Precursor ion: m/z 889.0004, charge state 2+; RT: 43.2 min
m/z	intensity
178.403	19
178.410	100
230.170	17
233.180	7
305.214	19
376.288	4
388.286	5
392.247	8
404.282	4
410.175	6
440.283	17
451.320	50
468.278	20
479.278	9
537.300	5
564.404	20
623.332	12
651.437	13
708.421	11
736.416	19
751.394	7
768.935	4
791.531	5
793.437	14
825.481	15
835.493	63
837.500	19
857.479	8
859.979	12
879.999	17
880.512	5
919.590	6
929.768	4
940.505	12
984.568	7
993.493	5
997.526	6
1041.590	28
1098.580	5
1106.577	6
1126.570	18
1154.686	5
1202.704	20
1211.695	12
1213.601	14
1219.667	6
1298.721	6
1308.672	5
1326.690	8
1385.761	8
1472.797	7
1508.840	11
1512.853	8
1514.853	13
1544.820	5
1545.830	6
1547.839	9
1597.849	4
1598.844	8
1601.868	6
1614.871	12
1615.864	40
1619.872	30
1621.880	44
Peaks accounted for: y1 +K[TMTpro] = 451.320 | y2 +L = 564.404 | y3 +S = 651.437 | y5 +GE = 837.500 | y6 +F = 984.568 | y7 +G = 1041.590 | y9 +GI = 1211.695 | y10 +S = 1298.721 | y11 +S = 1385.761 | b1 +[TMTpro]-S = 392.247 | b2 +S = 479.278 | b4 +SG = 623.332 | b5 +I = 736.416 | b6 +G = 793.437 | b7 +F = 940.505 | b8 +G = 997.526 | b9 +E = 1126.570 | b10 +S = 1213.601 | b11 +L = 1326.690 | b11-H2O = 1308.672 | a5 = 708.421 | a9 = 1098.580 | prec-H2O^2+ = 879.999 | intact tag = 305.214
Possible peptides:
#1 [TMTpro]-SSSGIGFGESLK[TMTpro] 99%
Modifications: a TMTpro tag on the N-terminus and a TMTpro tag on K12; Formula: C66[13C]14H131N15[15N]4O25; Protein match: Nuclear pore complex protein Nup153 (NUP153, P49790); Measured neutral mass: 1775.986 Da; Termini: one end was not made by the enzyme

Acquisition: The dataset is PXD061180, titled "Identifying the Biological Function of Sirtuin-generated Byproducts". The analysed material came from Homo sapiens. Recorded for this sample: strain: HCT116; material: cell lysate; extract: soluble fraction after 48-58 °C heat gradient; multiplexed treatments: water control, O-acetyl-ADP-ribose, ADP-ribose, nicotinamide, NAD, AMP (1 mM each). The peptides result from digestion with trypsin. Which instrument and fragmentation? Orbitrap Fusion Lumos and HCD.